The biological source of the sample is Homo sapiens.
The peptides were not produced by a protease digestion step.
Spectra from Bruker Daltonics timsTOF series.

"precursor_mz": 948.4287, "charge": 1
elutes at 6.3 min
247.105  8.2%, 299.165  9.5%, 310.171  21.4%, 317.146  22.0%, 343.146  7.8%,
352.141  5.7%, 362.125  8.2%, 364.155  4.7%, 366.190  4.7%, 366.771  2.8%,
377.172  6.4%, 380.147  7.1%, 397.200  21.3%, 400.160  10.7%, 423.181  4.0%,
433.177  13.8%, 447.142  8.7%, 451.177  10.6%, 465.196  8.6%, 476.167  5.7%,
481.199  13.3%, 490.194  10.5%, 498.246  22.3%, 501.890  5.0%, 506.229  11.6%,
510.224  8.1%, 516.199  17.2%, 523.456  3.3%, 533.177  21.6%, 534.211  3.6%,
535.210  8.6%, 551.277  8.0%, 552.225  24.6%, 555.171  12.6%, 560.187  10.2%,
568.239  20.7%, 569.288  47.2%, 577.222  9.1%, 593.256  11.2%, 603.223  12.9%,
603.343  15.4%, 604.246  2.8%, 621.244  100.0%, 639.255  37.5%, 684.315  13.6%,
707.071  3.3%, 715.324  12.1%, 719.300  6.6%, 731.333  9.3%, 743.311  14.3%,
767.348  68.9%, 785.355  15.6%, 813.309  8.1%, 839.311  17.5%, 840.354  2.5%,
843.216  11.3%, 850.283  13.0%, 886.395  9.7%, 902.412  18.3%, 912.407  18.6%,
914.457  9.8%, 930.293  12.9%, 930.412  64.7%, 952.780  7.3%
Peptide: YTDATSKY (prob. 99%)
Modifications: none | Molecular formula: C42H61N9O16 | Calculated mass: 947.4236 Da | Precursor mass error: -2.3 ppm | Share of listed intensity explained: 51% | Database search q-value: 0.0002 | Organism: Homo sapiens | Measured neutral mass: 947.421 Da
Explained peaks:
  310.171 y2+
  352.141 a3+
  380.147 b3+
  397.200 y3+
  423.181 a4+
  433.177 b4-H2O+
  451.177 b4+
  498.246 y4+
  534.211 b5-H2O+
  551.277 y5-H2O+
  552.225 b5+
  569.288 y5+
  621.244 b6-H2O+
  639.255 b6+
  684.315 y6+
  767.348 b7+
  785.355 y7+
  930.412 parent-H2O+